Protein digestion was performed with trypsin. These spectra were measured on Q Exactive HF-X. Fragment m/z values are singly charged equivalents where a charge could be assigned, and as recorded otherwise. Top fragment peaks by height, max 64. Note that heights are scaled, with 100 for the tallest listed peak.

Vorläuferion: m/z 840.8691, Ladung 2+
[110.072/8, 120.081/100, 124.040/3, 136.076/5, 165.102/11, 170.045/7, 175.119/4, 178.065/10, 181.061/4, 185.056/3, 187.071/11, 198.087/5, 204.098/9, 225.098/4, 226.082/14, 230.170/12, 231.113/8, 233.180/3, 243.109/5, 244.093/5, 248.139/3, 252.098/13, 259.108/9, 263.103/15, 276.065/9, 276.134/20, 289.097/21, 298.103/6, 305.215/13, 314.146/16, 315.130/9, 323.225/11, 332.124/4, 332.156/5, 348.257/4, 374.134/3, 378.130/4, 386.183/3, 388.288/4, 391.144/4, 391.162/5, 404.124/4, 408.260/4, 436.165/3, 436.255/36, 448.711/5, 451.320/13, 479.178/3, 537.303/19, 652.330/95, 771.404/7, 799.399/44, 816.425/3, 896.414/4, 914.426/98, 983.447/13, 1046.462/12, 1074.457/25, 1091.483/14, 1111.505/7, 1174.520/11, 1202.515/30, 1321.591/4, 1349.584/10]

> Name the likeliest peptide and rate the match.
(+304.21)-MTDFDC(+57.02)QFQNA [0.99]

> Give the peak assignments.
[(120.081, "imm(F)"), (187.071, "y2-NH3"), (204.098, "y2"), (243.109, "internal-QN"), (248.139, "internal-QF-CO"), (263.103, "internal-DF"), (276.065, "internal-DC(+57.02)"), (276.134, "internal-QF"), (289.097, "internal-C(+57.02)Q"), (305.215, "tag ion"), (314.146, "y3-H2O"), (315.130, "y3-NH3"), (332.156, "y3"), (378.130, "internal-DFD"), (404.124, "internal-DC(+57.02)Q"), (408.260, "a1"), (436.165, "internal-C(+57.02)QF"), (436.255, "b1"), (479.178, "internal-TDFD"), (537.303, "b2"), (652.330, "b3"), (771.404, "a4"), (799.399, "b4"), (896.414, "b5-H2O"), (914.426, "b5"), (1046.462, "a6"), (1074.457, "b6"), (1174.520, "a7"), (1202.515, "b7"), (1321.591, "a8"), (1349.584, "b8")]

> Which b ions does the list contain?
b1, b2, b3, b4, b5, b6, b7 and b8.

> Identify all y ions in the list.
y2 and y3.

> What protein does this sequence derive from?
Dermatopontin (DPT, A0A9F2KVZ8), residues 189 to 199.

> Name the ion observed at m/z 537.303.
m/z 537.303: b2, the first 2 residues (MT), charge 1+.